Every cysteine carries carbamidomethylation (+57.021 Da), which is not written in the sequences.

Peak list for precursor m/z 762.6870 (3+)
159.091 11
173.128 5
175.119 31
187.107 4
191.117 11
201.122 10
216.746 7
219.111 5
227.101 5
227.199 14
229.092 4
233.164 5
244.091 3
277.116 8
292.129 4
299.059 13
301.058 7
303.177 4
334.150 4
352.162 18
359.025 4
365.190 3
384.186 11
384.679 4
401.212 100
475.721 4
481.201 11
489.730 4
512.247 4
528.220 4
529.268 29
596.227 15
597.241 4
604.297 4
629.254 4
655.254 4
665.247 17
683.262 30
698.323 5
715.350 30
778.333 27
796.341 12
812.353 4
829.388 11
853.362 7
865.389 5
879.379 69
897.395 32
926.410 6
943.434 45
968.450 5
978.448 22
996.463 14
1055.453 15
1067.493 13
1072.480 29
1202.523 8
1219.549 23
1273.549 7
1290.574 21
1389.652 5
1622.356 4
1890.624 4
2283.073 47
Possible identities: {"DVHEDSITVAFENNWQPER": "very high"}
Modifications: none | Theoretical neutral mass: 2285.0349 Da | Error: +1.9 ppm | Protein: Fragile X messenger ribonucleoprotein 1 (Fmr1, Q80WE1) | Position in protein: 22-40 | Residues whose order the peaks leave open: D1-H3, P17-E18
Identified fragments: 159.091 immonium W, 173.128 int(SI-CO), 175.119 y(1), 187.107 a(2), 191.117 int(AF-CO), 201.122 int(SI), 219.111 int(AF), 227.101 int(PE), 229.092 int(NN), 244.091 int(EN), 277.116 int(FE), 334.150 b(3)-H2O, 352.162 b(3), 384.186 y(3)-NH3, 401.212 y(3), 481.201 b(4), 489.730 b(9)-H2O²⁺, 512.247 y(4)-NH3, 528.220 y(8)-NH3²⁺, 529.268 y(4), 596.227 b(5), 665.247 b(6)-H2O, 683.262 b(6), 698.323 y(5)-NH3, 715.350 y(5), 778.333 b(7)-H2O, 796.341 b(7), 812.353 y(6)-NH3, 829.388 y(6), 879.379 b(15)²⁺, 897.395 b(8), 926.410 y(7)-NH3, 943.434 y(7), 978.448 b(9)-H2O, 996.463 b(9), 1055.453 y(8)-NH3, 1067.493 b(10), 1072.480 y(8), 1202.523 y(9)-NH3, 1219.549 y(9), 1273.549 y(10)-NH3, 1290.574 y(10), 1389.652 y(11)

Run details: Biological source: Rattus norvegicus. Sample conditions: material: bone marrow mesenchymal stem cells (lysate); pull-down: anti-IPO7 antibody; extract: immunoprecipitate. Digest: trypsin. Source instrument: Q Exactive. Processing: isotope clusters collapsed and converted to charge 1; other peaks left as measured.